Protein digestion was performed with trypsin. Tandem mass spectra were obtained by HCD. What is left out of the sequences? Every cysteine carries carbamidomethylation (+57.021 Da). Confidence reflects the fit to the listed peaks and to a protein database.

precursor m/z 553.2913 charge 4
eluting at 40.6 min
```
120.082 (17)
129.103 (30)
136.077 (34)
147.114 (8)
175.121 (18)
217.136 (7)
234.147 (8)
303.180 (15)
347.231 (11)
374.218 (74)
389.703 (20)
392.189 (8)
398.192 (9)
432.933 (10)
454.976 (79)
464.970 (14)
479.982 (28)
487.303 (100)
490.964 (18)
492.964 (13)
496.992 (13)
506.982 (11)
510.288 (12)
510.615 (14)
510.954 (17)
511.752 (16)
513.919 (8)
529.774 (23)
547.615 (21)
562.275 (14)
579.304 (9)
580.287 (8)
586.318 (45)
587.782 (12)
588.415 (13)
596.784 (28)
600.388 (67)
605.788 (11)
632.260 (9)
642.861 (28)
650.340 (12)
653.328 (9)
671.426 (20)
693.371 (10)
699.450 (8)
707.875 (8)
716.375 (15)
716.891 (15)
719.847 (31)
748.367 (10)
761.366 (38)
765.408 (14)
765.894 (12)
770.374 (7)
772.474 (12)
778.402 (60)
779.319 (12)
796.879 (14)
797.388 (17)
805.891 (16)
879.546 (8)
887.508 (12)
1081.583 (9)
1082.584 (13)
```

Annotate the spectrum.
175.121 → y1
303.180 → y2
374.218 → y3
389.703 → b7++
487.303 → y4
511.752 → b9++
513.919 → b14+++
562.275 → b10++
579.304 → b5
596.784 → b11-H2O++
600.388 → y5
605.788 → b11++
650.340 → b6
653.328 → b12-H2O++
671.426 → y6
707.875 → y13-H2O++
719.847 → b13++
770.374 → b14++
772.474 → y7
778.402 → b7
796.879 → b15-H2O++
797.388 → b15-H2O++ 13C
805.891 → b15++
887.508 → y8

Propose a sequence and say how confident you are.
RLGHDAQPM[+15.9949]TSLDTAILAQR 99%

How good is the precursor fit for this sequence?
The error is +4.0 ppm, given a calculated m/z of 553.2891.

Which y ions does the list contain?
y1, y2, y3, y4, y5, y6, y7 and y8.

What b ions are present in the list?
b5, b6, b7, b9, b10, b11, b13, b14 and b15.